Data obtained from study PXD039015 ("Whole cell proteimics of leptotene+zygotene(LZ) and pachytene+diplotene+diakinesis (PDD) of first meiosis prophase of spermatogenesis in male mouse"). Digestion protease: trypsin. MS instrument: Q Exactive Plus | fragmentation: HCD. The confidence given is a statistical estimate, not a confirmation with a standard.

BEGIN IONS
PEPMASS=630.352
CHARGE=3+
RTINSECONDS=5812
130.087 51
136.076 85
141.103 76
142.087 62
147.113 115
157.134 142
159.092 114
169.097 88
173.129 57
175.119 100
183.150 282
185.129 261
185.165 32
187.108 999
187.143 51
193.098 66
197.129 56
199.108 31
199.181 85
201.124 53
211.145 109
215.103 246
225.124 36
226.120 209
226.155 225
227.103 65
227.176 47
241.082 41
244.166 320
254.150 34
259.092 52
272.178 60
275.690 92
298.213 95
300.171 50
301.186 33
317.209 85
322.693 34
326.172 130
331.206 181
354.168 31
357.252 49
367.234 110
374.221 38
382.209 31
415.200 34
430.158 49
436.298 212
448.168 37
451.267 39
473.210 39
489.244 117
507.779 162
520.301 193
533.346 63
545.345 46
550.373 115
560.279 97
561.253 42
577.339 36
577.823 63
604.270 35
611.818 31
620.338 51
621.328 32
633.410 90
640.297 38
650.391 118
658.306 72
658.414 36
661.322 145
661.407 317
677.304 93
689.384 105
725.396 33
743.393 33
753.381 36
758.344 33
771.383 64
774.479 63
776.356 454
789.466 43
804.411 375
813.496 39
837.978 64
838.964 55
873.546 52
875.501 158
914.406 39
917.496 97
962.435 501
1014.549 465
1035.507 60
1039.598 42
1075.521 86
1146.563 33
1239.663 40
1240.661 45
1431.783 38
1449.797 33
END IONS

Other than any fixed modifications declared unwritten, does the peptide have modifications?
The answer is no.

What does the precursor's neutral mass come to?
Result 1888.034 Da; calc: (m/z − 1.00728) × 3.

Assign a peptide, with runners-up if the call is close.
DVPKPLPQPIDSSSALPK, near certain, 99%

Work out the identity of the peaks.
147.113 = y1 | 244.166 = y2 | 357.252 = y3 | 689.384 = y7 | 804.411 = y8 | 917.496 = y9 | 1014.549 = y10 | 507.779 = y10++ | 1239.663 = y12 | 620.338 = y12++ | 1449.797 = y14 | 725.396 = y14++ | 837.978 = y16++ | 215.103 = b2 | 650.391 = b6 | 374.221 = b7++ | 875.501 = b8 | 130.087 = y1-NH3 | 226.155 = y2-H2O | 611.818 = y12-NH3++ | 1431.783 = y14-H2O | 187.108 = a2 | 326.172 = internal PID | 533.346 = internal PKPLP | 661.407 = internal PKPLPQ | 1240.661 = y12 isotope